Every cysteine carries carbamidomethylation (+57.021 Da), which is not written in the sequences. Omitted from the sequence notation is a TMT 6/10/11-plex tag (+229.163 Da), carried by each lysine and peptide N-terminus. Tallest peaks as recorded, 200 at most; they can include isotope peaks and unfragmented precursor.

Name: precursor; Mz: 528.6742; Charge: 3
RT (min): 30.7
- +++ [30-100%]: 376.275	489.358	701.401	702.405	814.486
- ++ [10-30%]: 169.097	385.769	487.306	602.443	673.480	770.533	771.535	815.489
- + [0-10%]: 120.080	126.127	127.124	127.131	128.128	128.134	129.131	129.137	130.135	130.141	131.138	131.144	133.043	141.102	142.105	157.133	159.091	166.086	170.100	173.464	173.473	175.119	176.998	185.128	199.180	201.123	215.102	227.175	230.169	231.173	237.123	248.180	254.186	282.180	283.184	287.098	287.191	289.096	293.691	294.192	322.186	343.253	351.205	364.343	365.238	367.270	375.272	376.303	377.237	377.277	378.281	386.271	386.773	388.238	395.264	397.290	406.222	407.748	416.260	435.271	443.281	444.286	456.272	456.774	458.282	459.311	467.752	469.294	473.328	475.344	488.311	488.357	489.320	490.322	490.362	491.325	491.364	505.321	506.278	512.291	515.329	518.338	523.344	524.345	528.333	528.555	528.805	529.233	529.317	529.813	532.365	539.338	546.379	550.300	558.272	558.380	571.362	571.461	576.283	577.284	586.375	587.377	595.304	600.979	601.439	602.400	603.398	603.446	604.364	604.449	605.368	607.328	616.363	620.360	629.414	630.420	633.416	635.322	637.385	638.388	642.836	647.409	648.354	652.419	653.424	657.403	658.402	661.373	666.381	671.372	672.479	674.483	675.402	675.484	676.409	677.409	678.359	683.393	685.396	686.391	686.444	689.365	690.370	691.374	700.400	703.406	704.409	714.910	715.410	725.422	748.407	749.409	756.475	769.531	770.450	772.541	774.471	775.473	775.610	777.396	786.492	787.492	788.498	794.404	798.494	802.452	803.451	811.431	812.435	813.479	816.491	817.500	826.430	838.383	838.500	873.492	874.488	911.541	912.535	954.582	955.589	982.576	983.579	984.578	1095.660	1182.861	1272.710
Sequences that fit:
- GTVVDIPALIK (prob. 0.99)
Formula: C68[13C]8H132N14[15N]2O19
Error: -3.5 ppm
Explained intensity: 80%
From protein: 2-oxoglutarate reductase (CTHT_0028080, G0S7G7)
Protein positions: 295-305
Protein's organism: Chaetomium thermophilum
Measured neutral mass: 1583.001 Da
Order taken from the database: none
Ions assigned:
- y1, 376.275
- y2, 489.358
- y3, 602.443
- y4, 673.480
- y5, 770.533
- y5^2+, 385.769
- b1, 287.191
- b2, 388.238
- b3, 487.306
- b4, 586.375
- b5, 701.401
- b6, 814.486
- b7, 911.541
- b8, 982.576
- b9, 1095.660
- b3-18, 469.294
- b5-18, 683.393
- a3, 459.311
- a4, 558.380
- a6, 786.492
- a8, 954.582
- internal PA-28, 141.102
- internal AL-28, 157.133
- internal PA, 169.097
- internal AL, 185.128
- internal LI-28, 199.180
- internal TV, 201.123
- internal VD, 215.102
- internal LI, 227.175
- internal IPA, 282.180
- internal IPAL, 395.264
- whole tag, 230.169
- reporter, 126.127
- reporter, 127.124
- reporter, 127.131
- reporter, 128.128
- reporter, 128.134
- reporter, 129.131
- reporter, 129.137
- reporter, 130.135
- reporter, 130.141
- reporter, 131.138
- reporter, 131.144
- internal PA-28 isotope, 142.105
- internal PA isotope, 170.100
- whole tag isotope, 231.173
- internal IPA isotope, 283.184
- y1 isotope, 377.277
- y1 2nd isotope, 378.281
- y5^2+ isotope, 386.271
- y5^2+ 2nd isotope, 386.773
- b3 isotope, 488.311
- y2 isotope, 490.362
- y2 2nd isotope, 491.364
- b4 isotope, 587.377
- y3 isotope, 603.446
- y3 2nd isotope, 604.449
- y4 isotope, 674.483
- y4 2nd isotope, 675.484
- b5 isotope, 702.405
- b5 2nd isotope, 703.406
- b5 3rd isotope, 704.409
- y5 isotope, 771.535
- y5 2nd isotope, 772.541
- a6 isotope, 787.492
- a6 2nd isotope, 788.498
- b6 isotope, 815.489
- b6 2nd isotope, 816.491
- b6 3rd isotope, 817.500
- a8 isotope, 955.589
- b8 isotope, 983.579
- b8 2nd isotope, 984.578

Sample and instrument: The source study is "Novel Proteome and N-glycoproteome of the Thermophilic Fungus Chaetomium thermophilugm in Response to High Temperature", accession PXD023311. Sample from Thermochaetoides thermophila. Sample conditions: strain: CGMCC 3.17990; material: mycelium; medium: CCM medium; time: 3 days growth; temperature: 30, 50 and 55 °C mixed in one TMT set; fraction: 16. Peptides were produced with trypsin as the protease. Which instrument and fragmentation? Q Exactive Plus and HCD.